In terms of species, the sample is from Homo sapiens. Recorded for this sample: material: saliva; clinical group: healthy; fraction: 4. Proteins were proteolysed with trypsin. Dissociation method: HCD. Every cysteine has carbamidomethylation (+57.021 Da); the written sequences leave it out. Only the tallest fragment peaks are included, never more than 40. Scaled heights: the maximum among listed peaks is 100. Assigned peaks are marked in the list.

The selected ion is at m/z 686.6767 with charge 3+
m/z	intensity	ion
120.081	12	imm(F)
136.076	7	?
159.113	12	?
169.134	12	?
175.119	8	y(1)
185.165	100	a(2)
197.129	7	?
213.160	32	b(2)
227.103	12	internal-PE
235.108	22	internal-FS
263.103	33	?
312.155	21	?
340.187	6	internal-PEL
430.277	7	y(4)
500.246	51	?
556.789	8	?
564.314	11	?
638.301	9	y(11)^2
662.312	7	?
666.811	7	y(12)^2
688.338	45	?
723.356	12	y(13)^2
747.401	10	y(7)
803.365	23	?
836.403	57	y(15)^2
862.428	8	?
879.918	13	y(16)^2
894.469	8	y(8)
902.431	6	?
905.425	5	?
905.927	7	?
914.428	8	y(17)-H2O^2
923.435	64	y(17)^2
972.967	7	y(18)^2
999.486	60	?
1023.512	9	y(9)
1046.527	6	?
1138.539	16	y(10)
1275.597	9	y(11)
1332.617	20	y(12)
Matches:
- LVSSPELGHDEFSTQ[Deamidated]ALAR, almost certain, 99%
Calculated monoisotopic mass: 2057.0065 Da
Error: +0.8 ppm
Explained intensity: 58%
Backbone bonds with an ion: 13 of 18
Organism: Homo sapiens
Observed mass: 2057.008 Da
Order taken from the database: P5-E6, S13-Q15, A16-A18